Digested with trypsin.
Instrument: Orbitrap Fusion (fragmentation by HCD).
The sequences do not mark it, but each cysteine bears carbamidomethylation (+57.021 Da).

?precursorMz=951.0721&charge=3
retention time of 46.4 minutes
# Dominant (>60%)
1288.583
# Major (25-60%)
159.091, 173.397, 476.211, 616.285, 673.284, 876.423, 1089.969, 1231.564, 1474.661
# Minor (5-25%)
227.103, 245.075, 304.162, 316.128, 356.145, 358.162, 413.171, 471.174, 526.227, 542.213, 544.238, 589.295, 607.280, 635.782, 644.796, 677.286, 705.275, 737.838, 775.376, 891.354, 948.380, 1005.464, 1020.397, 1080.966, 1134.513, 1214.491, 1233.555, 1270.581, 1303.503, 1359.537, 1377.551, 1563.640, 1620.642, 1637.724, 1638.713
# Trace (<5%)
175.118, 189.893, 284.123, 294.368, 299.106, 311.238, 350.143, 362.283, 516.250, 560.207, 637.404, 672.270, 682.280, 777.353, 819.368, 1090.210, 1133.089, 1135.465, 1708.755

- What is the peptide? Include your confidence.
  EDIWEPEEDAYWGPEETWLGDER
Match probability: 99%
Competing matches: n/a

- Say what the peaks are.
  159.091 -> Imm-W | 175.118 -> y(1) | 227.103 -> int(EP) | 245.075 -> b(2) | 284.123 -> int(GPE) | 304.162 -> y(2) | 316.128 -> int(WE) | 356.145 -> int(EPE) | 358.162 -> b(3) | 471.174 -> int(PEED) | 476.211 -> y(4) | 516.250 -> a(4) | 526.227 -> b(4)-18 | 542.213 -> int(PEEDA) | 544.238 -> b(4) | 589.295 -> y(5) | 607.280 -> y(10)-18(2+) | 616.285 -> y(10)(2+) | 644.796 -> y(11)(2+) | 673.284 -> b(5) | 705.275 -> int(PEEDAY) | 737.838 -> y(12)(2+) | 775.376 -> y(6) | 819.368 -> y(13)(2+) | 876.423 -> y(7) | 1005.464 -> y(8) | 1080.966 -> y(18)-18(2+) | 1089.969 -> y(18)(2+) | 1134.513 -> y(9) | 1214.491 -> b(10) | 1231.564 -> y(10) | 1270.581 -> y(11)-18 | 1288.583 -> y(11) | 1359.537 -> b(11)-18 | 1377.551 -> b(11) | 1474.661 -> y(12) | 1563.640 -> b(12) | 1620.642 -> b(13) | 1637.724 -> y(13) | 1708.755 -> y(14)